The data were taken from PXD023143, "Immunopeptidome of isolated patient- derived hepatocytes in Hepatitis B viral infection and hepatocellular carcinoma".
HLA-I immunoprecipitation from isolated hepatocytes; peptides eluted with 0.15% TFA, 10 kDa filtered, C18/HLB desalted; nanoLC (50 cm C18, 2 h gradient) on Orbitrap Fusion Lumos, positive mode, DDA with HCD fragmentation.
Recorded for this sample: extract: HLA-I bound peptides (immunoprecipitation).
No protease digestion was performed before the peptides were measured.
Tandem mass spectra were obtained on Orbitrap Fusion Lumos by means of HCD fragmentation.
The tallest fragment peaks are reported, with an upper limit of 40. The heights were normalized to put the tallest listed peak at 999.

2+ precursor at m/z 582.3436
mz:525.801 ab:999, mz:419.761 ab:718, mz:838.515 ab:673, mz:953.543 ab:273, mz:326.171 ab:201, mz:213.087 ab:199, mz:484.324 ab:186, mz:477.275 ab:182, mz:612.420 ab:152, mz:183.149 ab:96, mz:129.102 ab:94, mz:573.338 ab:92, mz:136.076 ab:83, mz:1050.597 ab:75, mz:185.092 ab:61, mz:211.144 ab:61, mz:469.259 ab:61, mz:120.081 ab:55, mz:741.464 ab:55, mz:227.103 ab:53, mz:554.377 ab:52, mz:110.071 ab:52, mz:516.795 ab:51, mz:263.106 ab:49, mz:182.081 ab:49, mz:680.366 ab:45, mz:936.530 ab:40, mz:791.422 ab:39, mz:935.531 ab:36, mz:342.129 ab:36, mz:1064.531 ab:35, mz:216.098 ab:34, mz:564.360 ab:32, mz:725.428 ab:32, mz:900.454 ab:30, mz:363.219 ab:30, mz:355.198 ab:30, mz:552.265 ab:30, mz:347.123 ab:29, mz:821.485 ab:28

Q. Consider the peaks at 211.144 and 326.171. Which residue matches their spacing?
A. The residue matching the gap of 115.027 is aspartate (D), residue mass 115.027.

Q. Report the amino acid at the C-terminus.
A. Leucine or isoleucine (L/I).

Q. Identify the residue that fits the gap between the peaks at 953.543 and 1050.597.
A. The interval measures 97.054 and matches proline (P), residue mass 97.053.

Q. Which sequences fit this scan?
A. LPDPEKPVRL, 99%

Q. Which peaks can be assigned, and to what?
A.
484.324,y4
612.420,y5
741.464,y6
838.515,y7
419.761,y7^2
953.543,y8
477.275,y8^2
1050.597,y9
525.801,y9^2
211.144,b2
326.171,b3
552.265,b5
680.366,b6
516.795,b9^2
821.485,y7-17
935.531,y8-18
183.149,a2
573.338,precursor-18^2
185.092,int. PD-28
213.087,int. PD
227.103,int. PE
342.129,int. DPE
355.198,int. PEK
936.530,y8-18 iso1

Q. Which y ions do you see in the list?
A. y4, y5, y6, y7, y8 and y9.

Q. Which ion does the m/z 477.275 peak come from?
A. The peak at m/z 477.275 belongs to y8^2, i.e. the last 8 residues (DPEKPVRL), charge 2+.